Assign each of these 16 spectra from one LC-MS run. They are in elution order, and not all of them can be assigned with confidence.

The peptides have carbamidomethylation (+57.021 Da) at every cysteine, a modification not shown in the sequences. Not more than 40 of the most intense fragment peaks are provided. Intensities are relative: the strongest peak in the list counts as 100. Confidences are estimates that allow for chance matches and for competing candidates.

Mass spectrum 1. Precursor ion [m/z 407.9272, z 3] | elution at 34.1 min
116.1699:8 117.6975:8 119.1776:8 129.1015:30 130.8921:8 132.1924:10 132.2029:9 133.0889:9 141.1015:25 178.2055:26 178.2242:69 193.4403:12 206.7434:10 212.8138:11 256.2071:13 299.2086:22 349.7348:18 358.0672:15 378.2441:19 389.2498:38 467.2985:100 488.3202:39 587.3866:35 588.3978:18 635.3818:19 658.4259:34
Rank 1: KVAPAPAVVK(+114.04)K [strong, 90%]; or KVAPAPAVVKK(+114.04) [very weak, 5%]
These differ only in where the modification sits.
Annotation, assuming the first: 467.2985 is b5; 488.3202 is y3; 389.2498 is y2; 587.3866 is y4; 658.4259 is y5; 129.1015 is y1-H2O; 141.1015 is b3-H2O 2+; 299.2086 is b3; 635.3818 is b7; 378.2441 is y6 2+

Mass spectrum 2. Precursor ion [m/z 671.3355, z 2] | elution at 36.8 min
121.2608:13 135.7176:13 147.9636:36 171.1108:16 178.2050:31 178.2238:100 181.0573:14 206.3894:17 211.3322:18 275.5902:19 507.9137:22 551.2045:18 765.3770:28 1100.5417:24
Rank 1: VAASTFSSDSK(+114.04)K [strong, 85%]; or VAASTFSSDSKK(+114.04) [very weak, 5%]
These differ only in where the modification sits.
Annotation, assuming the first: 765.3770 is y6; 1100.5417 is y9; 171.1108 is b2

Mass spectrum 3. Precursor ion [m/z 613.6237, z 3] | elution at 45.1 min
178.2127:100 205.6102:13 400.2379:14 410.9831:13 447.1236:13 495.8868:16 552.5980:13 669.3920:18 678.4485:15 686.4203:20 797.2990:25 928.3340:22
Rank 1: KAVEQLK(+114.04)MEACM(+15.99)DR [weak, 50%]; or KAVEQLK(+114.04)M(+15.99)EACMDR [very weak, 5%]; or another sequence or form [weak, 45%]
These differ only in where the modification sits.
Annotation, assuming the first: 797.2990 is y6; 928.3340 is y7; 669.3920 is b6

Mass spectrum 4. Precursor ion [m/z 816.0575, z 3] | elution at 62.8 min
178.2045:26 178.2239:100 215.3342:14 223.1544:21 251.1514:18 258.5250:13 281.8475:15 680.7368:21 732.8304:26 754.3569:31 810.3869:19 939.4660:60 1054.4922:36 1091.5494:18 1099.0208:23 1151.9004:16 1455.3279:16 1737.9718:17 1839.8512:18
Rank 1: HLNEIDLFHCIDPNDSK(+114.04)HK [strong, 85%]; or another sequence or form [very weak, 15%]
Annotation: 939.4660 is y7; 1054.4922 is y8; 754.3569 is b12 2+; 732.8304 is y11 2+; 223.1544 is a2; 810.3869 is parent-NH3 3+; 1839.8512 is y14; 251.1514 is b2

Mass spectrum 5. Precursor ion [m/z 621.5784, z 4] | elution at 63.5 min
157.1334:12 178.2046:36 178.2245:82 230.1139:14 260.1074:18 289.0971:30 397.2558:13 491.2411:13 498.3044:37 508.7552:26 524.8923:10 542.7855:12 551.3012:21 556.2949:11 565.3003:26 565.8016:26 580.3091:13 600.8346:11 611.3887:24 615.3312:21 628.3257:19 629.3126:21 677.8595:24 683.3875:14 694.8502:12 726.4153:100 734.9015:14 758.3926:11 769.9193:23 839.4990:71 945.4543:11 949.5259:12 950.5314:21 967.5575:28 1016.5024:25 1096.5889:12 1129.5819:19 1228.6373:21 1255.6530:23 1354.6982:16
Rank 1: KDETK(+114.04)TQAIVCQQLDLTHLK [strong, 90%]; or K(+114.04)DETKTQAIVCQQLDLTHLK [very weak, 10%]
These differ only in where the modification sits.
Annotation, assuming the first: 726.4153 is y6; 839.4990 is y7; 498.3044 is y4; 289.0971 is internal CQ; 967.5575 is y8; 565.8016 is b9 2+ iso1; 565.3003 is b9 2+; 508.7552 is b8 2+; 1016.5024 is b8; 677.8595 is y11 2+; 611.3887 is y5; 1255.6530 is y10; 769.9193 is y13 2+; 1228.6373 is b10; 950.5314 is y8-NH3; 628.3257 is y10 2+; 1129.5819 is b9; 260.1074 is internal VC; 1354.6982 is y11; 230.1139 is internal TQ; 397.2558 is y3; 694.8502 is b11 2+; 945.4543 is b7; 556.2949 is y14 3+

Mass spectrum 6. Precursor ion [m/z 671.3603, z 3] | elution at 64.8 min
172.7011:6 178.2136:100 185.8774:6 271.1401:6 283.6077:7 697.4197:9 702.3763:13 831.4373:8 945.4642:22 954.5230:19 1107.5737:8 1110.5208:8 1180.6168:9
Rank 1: IK(+114.04)VLEEQINEGEQQLK [strong, 90%]
Annotation: 945.4642 is y8; 954.5230 is b7; 702.3763 is y6; 697.4197 is b5

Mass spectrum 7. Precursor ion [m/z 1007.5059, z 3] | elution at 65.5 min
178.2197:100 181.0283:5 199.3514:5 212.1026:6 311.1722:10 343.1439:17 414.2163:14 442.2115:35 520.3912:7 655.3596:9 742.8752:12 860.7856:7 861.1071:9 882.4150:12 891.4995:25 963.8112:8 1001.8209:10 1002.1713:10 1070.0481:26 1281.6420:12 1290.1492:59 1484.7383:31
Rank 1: MPNVPNTQPAIMK(+114.04)PTEEHPAYTQIAK [weak, 60%]; or another sequence or form [weak, 40%]
Annotation: 1290.1492 is y22 2+; 442.2115 is b4; 1484.7383 is y13; 1070.0481 is y18 2+; 891.4995 is y8; 343.1439 is b3; 414.2163 is a4; 882.4150 is b8; 1281.6420 is y22-NH3 2+; 742.8752 is y13 2+; 311.1722 is internal PNV; 1001.8209 is parent-NH3 3+; 655.3596 is internal PAIMK(+114.04); 212.1026 is internal PN

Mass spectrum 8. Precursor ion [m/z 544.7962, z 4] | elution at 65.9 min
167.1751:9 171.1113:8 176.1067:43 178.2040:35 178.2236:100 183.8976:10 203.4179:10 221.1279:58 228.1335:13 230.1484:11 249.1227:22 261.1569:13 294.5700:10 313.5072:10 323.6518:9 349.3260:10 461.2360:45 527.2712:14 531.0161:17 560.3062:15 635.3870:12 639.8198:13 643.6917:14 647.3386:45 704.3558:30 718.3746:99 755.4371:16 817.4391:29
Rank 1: FTSDTKPIINK(+114.04)VASVAENK [weak, 55%]; or FTSDTK(+114.04)PIINKVASVAENK [very weak, 35%]
These differ only in where the modification sits.
Annotation, assuming the first: 718.3746 is y7; 221.1279 is a2; 461.2360 is y4; 647.3386 is y6; 817.4391 is y8; 249.1227 is b2; 560.3062 is y5; 261.1569 is y2; 228.1335 is internal IN; 230.1484 is internal TK; 171.1113 is internal VA

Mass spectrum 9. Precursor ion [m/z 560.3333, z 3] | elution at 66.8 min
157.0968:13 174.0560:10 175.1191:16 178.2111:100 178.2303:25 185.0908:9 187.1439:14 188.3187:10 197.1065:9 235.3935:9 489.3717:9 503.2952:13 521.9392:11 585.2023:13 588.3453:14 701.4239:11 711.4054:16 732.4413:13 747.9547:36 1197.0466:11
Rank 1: SPPLEIK(+114.04)VLGDIKR [strong, 90%]
Annotation: 747.9547 is y12 2+; 175.1191 is y1; 588.3453 is y5; 157.0968 is a2; 701.4239 is y6; 185.0908 is b2

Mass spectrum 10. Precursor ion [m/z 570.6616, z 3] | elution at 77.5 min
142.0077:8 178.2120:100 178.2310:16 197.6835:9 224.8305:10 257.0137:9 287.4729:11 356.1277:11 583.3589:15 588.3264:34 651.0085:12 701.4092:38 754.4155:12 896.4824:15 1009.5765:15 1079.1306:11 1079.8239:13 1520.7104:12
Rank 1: VK(+114.04)IQPDTIIQVWR [strong, 90%]
Annotation: 701.4092 is y5; 588.3264 is y4; 896.4824 is b7; 1009.5765 is b8; 583.3589 is b4

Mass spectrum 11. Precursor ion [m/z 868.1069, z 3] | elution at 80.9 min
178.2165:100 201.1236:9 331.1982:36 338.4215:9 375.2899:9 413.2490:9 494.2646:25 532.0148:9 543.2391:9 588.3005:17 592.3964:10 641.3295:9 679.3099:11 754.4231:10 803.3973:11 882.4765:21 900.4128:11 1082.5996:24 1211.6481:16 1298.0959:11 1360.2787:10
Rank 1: EVTVK(+114.04)GIDASDYQTVQIFYPSK [strong, 90%]
Annotation: 331.1982 is y3; 494.2646 is y4; 1082.5996 is y9; 882.4765 is y7; 754.4231 is y6; 641.3295 is y5; 201.1236 is a2

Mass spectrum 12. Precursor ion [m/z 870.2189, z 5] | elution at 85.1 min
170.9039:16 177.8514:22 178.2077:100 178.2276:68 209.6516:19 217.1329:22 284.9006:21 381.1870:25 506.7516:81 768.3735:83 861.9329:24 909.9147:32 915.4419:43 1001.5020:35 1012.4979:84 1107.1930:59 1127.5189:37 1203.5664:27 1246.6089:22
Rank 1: QTK(+114.04)NDPFTSDPFTKNPSLPSKLDPFESSDPFSSSSVSSK [very weak, 20%]; or QTKNDPFTSDPFTKNPSLPSK(+114.04)LDPFESSDPFSSSSVSSK [very weak, 20%]; or QTKNDPFTSDPFTK(+114.04)NPSLPSKLDPFESSDPFSSSSVSSK [very weak, 15%]; or another sequence or form [weak, 45%]
These differ only in where the modification sits.
Annotation, assuming the first: 1012.4979 is y10; 768.3735 is y8; 506.7516 is y10 2+; 915.4419 is y9; 1127.5189 is y11; 1001.5020 is y28 3+; 909.9147 is b15-NH3 2+

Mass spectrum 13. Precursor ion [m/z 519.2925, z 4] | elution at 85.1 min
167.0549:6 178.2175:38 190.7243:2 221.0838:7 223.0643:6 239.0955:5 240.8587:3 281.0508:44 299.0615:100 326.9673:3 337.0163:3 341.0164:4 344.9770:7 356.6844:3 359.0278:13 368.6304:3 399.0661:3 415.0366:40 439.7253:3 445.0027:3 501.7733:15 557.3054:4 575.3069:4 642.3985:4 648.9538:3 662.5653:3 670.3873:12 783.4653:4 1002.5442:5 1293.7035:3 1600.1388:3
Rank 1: TRIEGLLAAFPK(+114.04)LMNTGK [moderate, 80%]; or TRIEGLLAAFPKLMNTGK(+114.04) [very weak, 10%]
These differ only in where the modification sits.
Annotation, assuming the first: 501.7733 is y8 2+; 670.3873 is b6; 1002.5442 is y8; 575.3069 is y9 2+; 557.3054 is b5; 783.4653 is b7

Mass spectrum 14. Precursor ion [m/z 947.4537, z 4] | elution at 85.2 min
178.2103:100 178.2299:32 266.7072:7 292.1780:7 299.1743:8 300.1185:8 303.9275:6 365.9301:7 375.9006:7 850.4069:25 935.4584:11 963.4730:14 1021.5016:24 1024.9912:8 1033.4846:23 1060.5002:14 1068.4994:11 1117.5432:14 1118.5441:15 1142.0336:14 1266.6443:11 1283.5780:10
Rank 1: (+42.01)-SHVAVENALGLDQQFAGLDLNSSDNQSGGSTASK(+114.04)GR [weak, 60%]; or another sequence or form [weak, 40%]
Annotation: 850.4069 is b8; 1021.5016 is y10; 1142.0336 is y22 2+; 1117.5432 is y32 3+; 1068.4994 is y21 2+

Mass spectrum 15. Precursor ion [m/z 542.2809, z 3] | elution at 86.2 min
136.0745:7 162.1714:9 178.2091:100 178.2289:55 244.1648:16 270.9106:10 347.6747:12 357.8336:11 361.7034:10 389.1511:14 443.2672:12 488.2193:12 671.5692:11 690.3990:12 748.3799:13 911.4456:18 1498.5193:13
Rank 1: VCLDIIYK(+114.04)MMPK [strong, 90%]
Annotation: 911.4456 is y6; 244.1648 is y2; 389.1511 is internal CLD; 748.3799 is y5; 488.2193 is b4; 136.0745 is Imm-Y

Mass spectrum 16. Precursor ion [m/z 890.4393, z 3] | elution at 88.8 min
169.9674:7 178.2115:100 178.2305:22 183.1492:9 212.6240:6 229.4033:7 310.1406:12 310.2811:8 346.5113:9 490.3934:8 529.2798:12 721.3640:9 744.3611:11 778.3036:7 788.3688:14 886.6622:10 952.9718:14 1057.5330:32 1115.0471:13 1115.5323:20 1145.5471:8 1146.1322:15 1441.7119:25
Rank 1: ETPLPIDPSMFPTWPAK(+114.04)SEQQR [weak, 60%]; or another sequence or form [weak, 40%]
Annotation: 1057.5330 is y8; 1441.7119 is y11; 1115.0471 is y18 2+; 310.1406 is b3-H2O; 529.2798 is y8 2+; 721.3640 is y11 2+

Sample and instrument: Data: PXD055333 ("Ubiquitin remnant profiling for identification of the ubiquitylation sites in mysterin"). The sample was sourced from Homo sapiens. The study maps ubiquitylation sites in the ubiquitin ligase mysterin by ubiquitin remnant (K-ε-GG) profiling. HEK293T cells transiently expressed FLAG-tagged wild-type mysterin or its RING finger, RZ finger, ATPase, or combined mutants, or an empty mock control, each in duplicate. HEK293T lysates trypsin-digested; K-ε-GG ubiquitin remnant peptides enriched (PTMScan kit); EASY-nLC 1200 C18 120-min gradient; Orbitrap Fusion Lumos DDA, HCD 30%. Recorded for this sample: strain: HEK293T; material: cells; extract: K-ε-GG ubiquitin remnant peptide enrichment. Protein digestion was performed with trypsin. Acquisition details: instrument Orbitrap Fusion Lumos, fragmentation HCD.